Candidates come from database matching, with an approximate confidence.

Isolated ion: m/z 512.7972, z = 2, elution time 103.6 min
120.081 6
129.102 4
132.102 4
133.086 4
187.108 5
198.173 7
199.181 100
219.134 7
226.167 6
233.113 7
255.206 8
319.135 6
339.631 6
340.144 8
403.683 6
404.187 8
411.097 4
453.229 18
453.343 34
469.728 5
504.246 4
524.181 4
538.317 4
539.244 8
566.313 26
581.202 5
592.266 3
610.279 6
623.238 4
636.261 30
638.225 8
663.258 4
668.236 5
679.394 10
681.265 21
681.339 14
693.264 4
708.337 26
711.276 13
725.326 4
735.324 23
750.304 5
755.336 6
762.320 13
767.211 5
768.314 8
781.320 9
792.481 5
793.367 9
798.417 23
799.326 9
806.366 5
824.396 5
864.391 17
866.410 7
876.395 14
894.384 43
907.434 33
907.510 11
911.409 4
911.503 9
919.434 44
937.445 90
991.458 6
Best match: ILAMHLIDV
Confidence: 0.99
Monoisotopic mass: 1023.5787 Da
Mass error: +1.1 ppm
Cleavages seen: 6 of 8
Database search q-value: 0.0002
Protein: Intersectin-1 (ITSN1, Q15811)
Location: 280-288
Matched peaks: 233.113 y2 | 798.417 y7 | 911.503 y8 | 566.313 b5 | 679.394 b6 | 792.481 b7 | 907.510 b8 | 199.181 a2 | 538.317 a5 | 340.144 int(AMH) | 453.229 int(LAMH)

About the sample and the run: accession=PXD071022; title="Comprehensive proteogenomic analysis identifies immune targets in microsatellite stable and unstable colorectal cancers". The sample under study is from Homo sapiens. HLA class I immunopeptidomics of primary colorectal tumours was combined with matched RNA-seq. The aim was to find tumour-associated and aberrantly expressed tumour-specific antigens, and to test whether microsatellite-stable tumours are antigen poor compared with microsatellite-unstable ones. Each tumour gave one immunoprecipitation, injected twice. No protease digestion was performed before the peptides were measured. The spectra were recorded on Orbitrap Ascend.